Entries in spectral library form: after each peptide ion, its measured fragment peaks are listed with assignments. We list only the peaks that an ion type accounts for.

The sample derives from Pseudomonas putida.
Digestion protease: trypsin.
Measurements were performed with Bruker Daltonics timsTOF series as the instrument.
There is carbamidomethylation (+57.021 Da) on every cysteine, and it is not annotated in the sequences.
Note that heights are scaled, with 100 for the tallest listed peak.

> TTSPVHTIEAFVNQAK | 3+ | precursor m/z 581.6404
1. 272.123:6 "b3-H2O+"
2. 329.181:5 "y3-NH3+"
3. 421.221:12 "int(SPVH)"
4. 443.224:9 "y4-NH3+"
5. 460.251:29 "y4+"
6. 559.318:28 "y5+"
7. 629.333:49 "y11++"
8. 669.858:6 "y12-H2O++"
9. 706.347:5 "b7-H2O+"
10. 706.384:32 "y6+"
11. 718.386:22 "y13-H2O++"
12. 727.392:34 "y13++"
13. 761.902:35 "y14-H2O++"
14. 770.908:100 "y14++"
15. 777.422:31 "y7+"
16. 812.424:8 "y15-H2O++"
17. 821.431:24 "y15++"
18. 906.463:35 "y8+"
19. 1019.544:17 "y9+"
20. 1037.524:4 "b10+"
21. 1120.596:26 "y10+"
22. 1257.660:10 "y11+"
P(correct): 99%